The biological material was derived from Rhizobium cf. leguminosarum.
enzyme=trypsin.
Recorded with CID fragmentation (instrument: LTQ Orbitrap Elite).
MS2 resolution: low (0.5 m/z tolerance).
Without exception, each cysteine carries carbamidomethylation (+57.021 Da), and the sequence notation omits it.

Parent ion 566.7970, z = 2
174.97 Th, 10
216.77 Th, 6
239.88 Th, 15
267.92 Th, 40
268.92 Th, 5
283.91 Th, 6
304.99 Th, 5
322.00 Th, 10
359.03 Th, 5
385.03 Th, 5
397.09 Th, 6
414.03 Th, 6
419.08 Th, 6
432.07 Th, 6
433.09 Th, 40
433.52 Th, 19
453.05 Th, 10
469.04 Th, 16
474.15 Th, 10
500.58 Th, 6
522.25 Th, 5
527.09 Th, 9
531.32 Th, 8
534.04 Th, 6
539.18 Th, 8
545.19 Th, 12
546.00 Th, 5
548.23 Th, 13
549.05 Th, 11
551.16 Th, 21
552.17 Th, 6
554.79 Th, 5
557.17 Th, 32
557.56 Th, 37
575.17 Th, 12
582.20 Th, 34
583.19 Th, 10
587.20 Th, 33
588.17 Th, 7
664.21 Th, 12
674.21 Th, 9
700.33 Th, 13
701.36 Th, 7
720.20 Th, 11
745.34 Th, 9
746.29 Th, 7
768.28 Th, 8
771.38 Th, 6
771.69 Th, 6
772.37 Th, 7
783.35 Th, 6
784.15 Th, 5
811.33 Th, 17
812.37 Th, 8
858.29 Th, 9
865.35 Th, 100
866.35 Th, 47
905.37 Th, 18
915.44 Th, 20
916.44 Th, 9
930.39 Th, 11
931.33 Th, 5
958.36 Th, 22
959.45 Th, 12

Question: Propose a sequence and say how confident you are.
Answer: (-17.03)-QRPGELFFR
P(correct): 0.95

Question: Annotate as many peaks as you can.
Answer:
174.97 y1
267.92 b2
304.99 y2-NH3
322.00 y2
433.09 y7²⁺
469.04 y3
534.04 b5-NH3
551.16 b5
552.17 b5 iso1
557.56 precursor-H2O²⁺
582.20 y4
583.19 y4 iso1
664.21 b6
768.28 y6
783.35 a7
811.33 b7
812.37 b7 iso1
865.35 y7
866.35 y7 iso1
930.39 a8
958.36 b8
959.45 b8 iso1

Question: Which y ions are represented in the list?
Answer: y1, y2, y3, y4, y6 and y7.